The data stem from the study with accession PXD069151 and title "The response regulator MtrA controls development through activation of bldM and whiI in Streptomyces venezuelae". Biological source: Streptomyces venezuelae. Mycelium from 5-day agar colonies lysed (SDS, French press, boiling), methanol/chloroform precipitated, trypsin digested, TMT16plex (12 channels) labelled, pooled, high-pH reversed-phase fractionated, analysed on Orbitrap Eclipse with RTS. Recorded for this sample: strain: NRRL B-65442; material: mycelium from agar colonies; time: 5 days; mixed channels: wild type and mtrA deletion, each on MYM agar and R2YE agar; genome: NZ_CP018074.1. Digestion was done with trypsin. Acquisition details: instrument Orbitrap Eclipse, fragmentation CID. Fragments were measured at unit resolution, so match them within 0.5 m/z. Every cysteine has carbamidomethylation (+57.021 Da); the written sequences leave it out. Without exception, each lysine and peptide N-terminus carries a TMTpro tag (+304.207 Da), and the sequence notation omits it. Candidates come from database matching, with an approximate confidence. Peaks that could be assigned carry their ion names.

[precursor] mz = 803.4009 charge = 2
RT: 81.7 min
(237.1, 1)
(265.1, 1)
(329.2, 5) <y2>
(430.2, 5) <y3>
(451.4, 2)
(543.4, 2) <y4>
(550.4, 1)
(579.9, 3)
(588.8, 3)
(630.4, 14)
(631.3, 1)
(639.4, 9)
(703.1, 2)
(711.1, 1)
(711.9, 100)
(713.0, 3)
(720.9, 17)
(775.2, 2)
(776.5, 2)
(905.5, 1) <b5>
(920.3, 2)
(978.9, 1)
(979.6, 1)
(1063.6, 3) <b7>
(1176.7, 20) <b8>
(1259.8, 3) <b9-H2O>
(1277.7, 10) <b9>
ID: INEDEGTITYF
Reliability: very high
Molecular formula: C66[13C]7H109N13[15N]2O25
Monoisotopic mass: 1604.7895 Da
Error: -1.4 ppm
Matched intensity: 23%
Backbone bonds with an ion: 4 of 10
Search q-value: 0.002
Taxon: Streptomyces venezuelae
Neutral mass: 1604.787 Da